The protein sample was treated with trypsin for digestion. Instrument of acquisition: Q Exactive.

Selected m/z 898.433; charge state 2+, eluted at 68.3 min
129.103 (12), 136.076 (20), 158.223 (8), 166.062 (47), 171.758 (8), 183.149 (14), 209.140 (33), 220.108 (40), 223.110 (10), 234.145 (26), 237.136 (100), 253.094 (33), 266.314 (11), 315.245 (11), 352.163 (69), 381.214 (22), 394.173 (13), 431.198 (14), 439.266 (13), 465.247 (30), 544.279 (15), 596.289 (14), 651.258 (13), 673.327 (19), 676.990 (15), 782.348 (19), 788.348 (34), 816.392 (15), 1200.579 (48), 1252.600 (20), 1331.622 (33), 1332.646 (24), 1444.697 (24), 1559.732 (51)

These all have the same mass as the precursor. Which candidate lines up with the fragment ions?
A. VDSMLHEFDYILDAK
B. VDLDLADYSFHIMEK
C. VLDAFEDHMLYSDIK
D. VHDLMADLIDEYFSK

(D)
Match counts for b and y ions: 0 for A, 0 for B, 0 for C and 15 for D.

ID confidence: 99%
Fragment assignments:
  129.103 y1-H2O+
  136.076 immonium Y
  209.140 a2+
  234.145 y2+
  237.136 b2+
  253.094 int HD
  352.163 b3+
  381.214 y3+
  431.198 int DLMA
  465.247 b4+
  544.279 y4+
  596.289 b5+
  673.327 y5+
  782.348 b7+
  788.348 y6+
  1200.579 y10+
  1252.600 b11+
  1331.622 y11+
  1444.697 y12+
  1559.732 y13+